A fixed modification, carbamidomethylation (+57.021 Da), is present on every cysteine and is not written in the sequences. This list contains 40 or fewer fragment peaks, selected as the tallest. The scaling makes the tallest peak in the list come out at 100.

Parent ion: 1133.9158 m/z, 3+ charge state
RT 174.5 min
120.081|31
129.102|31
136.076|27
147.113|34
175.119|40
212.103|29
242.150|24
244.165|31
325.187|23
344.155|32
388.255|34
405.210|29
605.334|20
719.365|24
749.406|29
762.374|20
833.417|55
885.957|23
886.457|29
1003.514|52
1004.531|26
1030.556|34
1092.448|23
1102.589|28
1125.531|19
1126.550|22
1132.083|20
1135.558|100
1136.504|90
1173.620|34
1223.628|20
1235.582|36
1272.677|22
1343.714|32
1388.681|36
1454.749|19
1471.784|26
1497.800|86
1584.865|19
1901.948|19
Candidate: ERESFLAPSSGVQPTLAMPNIAVGQNVTVTER with an M+1 precursor (prob. 0.90)
Molecular formula: C146H240N42O49S | Calculated monoisotopic mass: 3397.7300 Da | Explained intensity: 42% | Protein's organism: Homo sapiens | Order taken from the database: E1-L6, P8-Q13, P14-A17, P19-I21, G24-V27, T28-V29, T30-E31
Interpreted peaks: y14 (1497.800) | b7 (833.417) | y9 (1003.514) | y1 (175.119) | b13 (1388.681) | y11 (1173.620) | imm(F) (120.081) | b17^2 iso1 (886.457) | y14^2 (749.406) | y3 (405.210) | y10 (1102.589) | internal VQP (325.187) | b17^2 (885.957) | b6 (762.374) | y5 (605.334) | b18 (1901.948)

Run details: Organism of origin: Homo sapiens. The sample: strain: SUM159; material: cancer cells; resistance: MZ1-resistant; extract: total proteome. enzyme=trypsin. Fragmentation was carried out by HCD.